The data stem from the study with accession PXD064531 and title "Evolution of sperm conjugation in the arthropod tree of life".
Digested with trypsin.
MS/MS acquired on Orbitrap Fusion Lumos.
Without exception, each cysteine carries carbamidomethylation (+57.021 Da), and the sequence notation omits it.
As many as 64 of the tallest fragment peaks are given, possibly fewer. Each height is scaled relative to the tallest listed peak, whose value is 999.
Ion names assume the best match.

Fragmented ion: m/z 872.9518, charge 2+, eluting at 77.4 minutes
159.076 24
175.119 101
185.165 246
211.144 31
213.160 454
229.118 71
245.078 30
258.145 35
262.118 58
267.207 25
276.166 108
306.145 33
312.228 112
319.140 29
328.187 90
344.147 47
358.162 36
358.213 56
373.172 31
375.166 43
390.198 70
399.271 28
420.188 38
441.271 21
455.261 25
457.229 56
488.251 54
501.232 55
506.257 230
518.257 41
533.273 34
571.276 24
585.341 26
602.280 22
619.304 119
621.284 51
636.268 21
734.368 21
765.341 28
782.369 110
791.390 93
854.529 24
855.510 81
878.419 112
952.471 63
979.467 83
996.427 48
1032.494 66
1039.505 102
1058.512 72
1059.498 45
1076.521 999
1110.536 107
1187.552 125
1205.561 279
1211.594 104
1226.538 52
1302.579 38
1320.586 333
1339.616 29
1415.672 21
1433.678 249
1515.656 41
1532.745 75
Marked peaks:
1076.521,y(10)
213.160,b(2)
1320.586,y(12)
1205.561,y(11)
1433.678,y(13)
185.165,a(2)
506.257,y(4)
1187.552,y(11)-H2O
312.228,b(3)
878.419,y(8)
276.166,y(2)
175.119,y(1)
791.390,y(7)
328.187,int(VLD)
979.467,y(9)
1532.745,y(14)
1058.512,y(10)-H2O
229.118,int(LD)
457.229,int(VLDE)
488.251,y(4)-H2O
621.284,y(5)
1059.498,y(10)-NH3
1302.579,y(12)-H2O
358.162,int(LDE)
258.145,int(SGL)
373.172,int(SGLD)
245.078,int(DE)
571.276,int(PTSGLD)
1415.672,y(13)-H2O
734.368,y(6)
441.271,int(LVLD)
Best match: VLVLDEPTSGLDTETR 0.99
Modified residues: none
Elemental formula: C74H125N19O29
Monoisotopic mass: 1743.8891 Da
Mass error: -0.0 ppm
Bond coverage: 13 of 15
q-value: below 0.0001
Likely co-fragmented peptide: TGFNLTASGIYTQNEK (2+), giving b(2) 159.076, b(3) 306.145, y(3) 390.198, b(4) 420.188, y(4) 518.257, b(5) 533.273, y(5) 619.304, y(6) 782.369, y(8) 952.471, y(9) 1039.505, y(10) 1110.536, y(11) 1211.594